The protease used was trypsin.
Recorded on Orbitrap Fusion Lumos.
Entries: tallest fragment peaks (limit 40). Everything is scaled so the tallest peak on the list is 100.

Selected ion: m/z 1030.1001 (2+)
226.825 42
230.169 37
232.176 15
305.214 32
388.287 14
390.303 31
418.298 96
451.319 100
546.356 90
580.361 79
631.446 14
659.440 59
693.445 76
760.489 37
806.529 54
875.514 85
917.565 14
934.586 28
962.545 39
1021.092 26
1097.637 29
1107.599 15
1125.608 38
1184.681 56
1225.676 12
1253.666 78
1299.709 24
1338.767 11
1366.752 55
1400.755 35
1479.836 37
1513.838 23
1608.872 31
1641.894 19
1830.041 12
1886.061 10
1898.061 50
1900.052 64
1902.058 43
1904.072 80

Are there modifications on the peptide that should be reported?
Yes, the peptide carries a TMTpro tag on the N-terminus and a TMTpro tag on K12.

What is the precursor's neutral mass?
From (m/z − 1.00728) × 2 we get 2058.186 Da.

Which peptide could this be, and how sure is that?
1. (tmtpro)-LQLTDSYQLLEK(tmtpro), 99%

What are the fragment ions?
* 305.214 = intact tag
* 390.303 = a1
* 418.298 = b1
* 451.319 = y1
* 546.356 = b2
* 580.361 = y2
* 631.446 = a3
* 659.440 = b3
* 693.445 = y3
* 760.489 = b4
* 806.529 = y4
* 875.514 = b5
* 917.565 = y5-17
* 934.586 = y5
* 962.545 = b6
* 1021.092 = precursor-18^2
* 1107.599 = b7-18
* 1125.608 = b7
* 1184.681 = y7
* 1225.676 = a8
* 1253.666 = b8
* 1299.709 = y8
* 1366.752 = b9
* 1400.755 = y9
* 1479.836 = b10
* 1513.838 = y10
* 1608.872 = b11
* 1641.894 = y11

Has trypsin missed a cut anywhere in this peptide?
No site was missed.

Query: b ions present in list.
b1, b2, b3, b4, b5, b6, b7, b8, b9, b10 and b11.

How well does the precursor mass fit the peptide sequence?
The mass error is -0.1 ppm, as the calculated m/z is 1030.1002.

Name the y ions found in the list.
y1, y2, y3, y4, y5, y7, y8, y9, y10 and y11.